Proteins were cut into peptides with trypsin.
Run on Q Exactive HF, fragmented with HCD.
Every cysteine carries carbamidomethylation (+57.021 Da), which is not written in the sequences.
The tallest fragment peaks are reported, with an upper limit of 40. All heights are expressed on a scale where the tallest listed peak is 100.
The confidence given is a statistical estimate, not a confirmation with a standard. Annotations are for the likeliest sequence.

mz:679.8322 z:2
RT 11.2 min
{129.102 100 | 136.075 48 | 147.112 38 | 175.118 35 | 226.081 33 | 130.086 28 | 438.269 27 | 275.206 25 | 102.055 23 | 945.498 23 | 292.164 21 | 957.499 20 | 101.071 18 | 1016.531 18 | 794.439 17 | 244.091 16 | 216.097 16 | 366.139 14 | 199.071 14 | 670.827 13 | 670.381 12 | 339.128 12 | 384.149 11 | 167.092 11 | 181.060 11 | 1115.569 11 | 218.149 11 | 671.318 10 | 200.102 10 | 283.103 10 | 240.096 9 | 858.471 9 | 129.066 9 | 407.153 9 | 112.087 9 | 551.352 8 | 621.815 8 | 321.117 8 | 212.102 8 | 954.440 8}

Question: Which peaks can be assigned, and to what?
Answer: y1 147.11 | y2 275.21 | y3 438.27 | y4 551.35 | y6 794.44 | y7 957.50 | y9 1115.57 | b2 244.09 | y1-H2O 129.10 | y1-NH3 130.09 | b2-H2O 226.08 | b3-H2O 283.10 | b4-H2O 384.15 | a1 102.06 | a2 216.10 | prec-H2O++ 670.83 | prec-NH3++ 671.32 | int(YK) 292.16 | int(YNE) 407.15 | immonium Y 136.08

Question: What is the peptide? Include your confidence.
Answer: ENGTYNEIYKK 0.99

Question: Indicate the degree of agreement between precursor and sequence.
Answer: The m/z calculates to 679.8330, so the error is -1.1 ppm.

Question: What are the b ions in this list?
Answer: b2.